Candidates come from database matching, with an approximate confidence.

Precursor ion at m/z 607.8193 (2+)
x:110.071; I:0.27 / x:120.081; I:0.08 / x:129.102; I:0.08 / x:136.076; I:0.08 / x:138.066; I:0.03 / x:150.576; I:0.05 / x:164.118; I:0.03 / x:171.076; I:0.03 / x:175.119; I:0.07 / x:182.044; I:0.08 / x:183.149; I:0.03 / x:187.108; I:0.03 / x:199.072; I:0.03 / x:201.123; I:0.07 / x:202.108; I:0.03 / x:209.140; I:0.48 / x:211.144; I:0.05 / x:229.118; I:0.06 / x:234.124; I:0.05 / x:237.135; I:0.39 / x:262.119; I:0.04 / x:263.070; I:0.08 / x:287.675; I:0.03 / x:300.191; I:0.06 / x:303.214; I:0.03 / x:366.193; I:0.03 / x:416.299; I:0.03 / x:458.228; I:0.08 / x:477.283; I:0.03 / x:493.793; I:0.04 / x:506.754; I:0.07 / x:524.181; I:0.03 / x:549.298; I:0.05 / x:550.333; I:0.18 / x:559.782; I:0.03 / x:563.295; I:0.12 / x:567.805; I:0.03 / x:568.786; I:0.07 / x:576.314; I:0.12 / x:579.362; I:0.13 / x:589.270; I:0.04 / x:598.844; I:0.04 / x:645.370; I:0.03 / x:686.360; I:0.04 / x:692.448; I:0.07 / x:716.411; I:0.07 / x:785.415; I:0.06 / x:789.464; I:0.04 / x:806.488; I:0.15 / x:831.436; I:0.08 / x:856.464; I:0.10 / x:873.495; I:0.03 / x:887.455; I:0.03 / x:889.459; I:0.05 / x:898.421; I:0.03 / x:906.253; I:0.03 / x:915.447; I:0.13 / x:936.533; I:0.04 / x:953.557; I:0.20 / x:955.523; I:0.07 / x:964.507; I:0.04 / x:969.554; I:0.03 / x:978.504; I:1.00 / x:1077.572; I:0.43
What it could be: {"HVFDRPYPLA": "99%"}
Explained intensity: 57%
Cleavages seen: 7 of 9
Protein: CUE domain-containing protein 1 (CUEDC1, Q9NWM3)
Species: Homo sapiens
Residues the ladder does not order: R5-Y7
Assignments:
| m/z | ion |
|---|---|
| 110.071 | imm H |
| 120.081 | imm F |
| 136.076 | imm Y |
| 183.149 | internal PL-28 |
| 209.140 | a2 |
| 211.144 | internal PL |
| 237.135 | b2 |
| 300.191 | y3 |
| 366.193 | b3-18 |
| 458.228 | b7^2+ |
| 506.754 | b8^2+ |
| 563.295 | b9^2+ |
| 716.411 | y6 |
| 831.436 | y7 |
| 887.455 | a7 |
| 898.421 | b7-17 |
| 915.447 | b7 |
| 978.504 | y8 |
| 1077.572 | y9 |

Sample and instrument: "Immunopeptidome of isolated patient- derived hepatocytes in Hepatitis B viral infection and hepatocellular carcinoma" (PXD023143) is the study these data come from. Species: Homo sapiens. Experimental condition: extract: HLA-I bound peptides (immunoprecipitation). The peptides were analyzed without enzymatic digestion. The fragmentation method was HCD, and the measurements were made on Orbitrap Fusion Lumos.